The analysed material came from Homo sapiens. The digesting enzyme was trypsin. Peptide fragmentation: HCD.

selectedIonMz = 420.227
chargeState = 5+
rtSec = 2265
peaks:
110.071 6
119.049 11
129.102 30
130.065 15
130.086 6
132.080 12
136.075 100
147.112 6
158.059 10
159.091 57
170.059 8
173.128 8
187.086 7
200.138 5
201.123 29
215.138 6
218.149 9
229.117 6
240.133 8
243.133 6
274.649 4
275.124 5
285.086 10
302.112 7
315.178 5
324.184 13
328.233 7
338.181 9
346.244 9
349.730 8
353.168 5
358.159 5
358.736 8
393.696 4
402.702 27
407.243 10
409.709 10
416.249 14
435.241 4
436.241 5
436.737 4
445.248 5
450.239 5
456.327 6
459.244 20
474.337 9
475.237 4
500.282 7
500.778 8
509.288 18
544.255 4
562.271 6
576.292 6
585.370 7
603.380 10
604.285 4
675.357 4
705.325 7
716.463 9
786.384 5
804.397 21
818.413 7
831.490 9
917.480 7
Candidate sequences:
1. VTHHSIELYWDLEKKAK (high, 99%)
Mods: none; Chemical formula: C97H149N25O27; Theoretical neutral mass: 2096.1055 Da; Matched intensity: 77%; From protein: Fibronectin type 3 and ankyrin repeat domains protein 1 (FANK1, Q8TC84); Protein positions: 20-36; Species: Homo sapiens; Observed mass: 2096.099 Da
Interpreted peaks:
imm. H	110.071
y1-H2O	129.102
y1-NH3	130.086
imm. Y	136.075
y1	147.112
imm. W	159.091
a2	173.128
y2-H2O	200.138
b2	201.123
IE-CO internal	215.138
y2	218.149
b4-H2O²⁺	229.117
IE internal	243.133
HH internal	275.124
WD internal	302.112
y3-H2O	328.233
b3	338.181
y3	346.244
y6-H2O²⁺	349.730
DLE internal	358.159
y6²⁺	358.736
b7-H2O²⁺	393.696
b7²⁺	402.702
y7-H2O²⁺	407.243
y7²⁺	416.249
b8-H2O²⁺	450.239
y4-H2O	456.327
b8²⁺	459.244
y4	474.337
b4	475.237
y8-H2O²⁺	500.282
y8-NH3²⁺	500.778
y8²⁺	509.288
b5-H2O	544.255
b5	562.271
y5-H2O	585.370
y5	603.380
b6	675.357
y6	716.463
b7-H2O	786.384
b7	804.397
y7	831.490
b8	917.480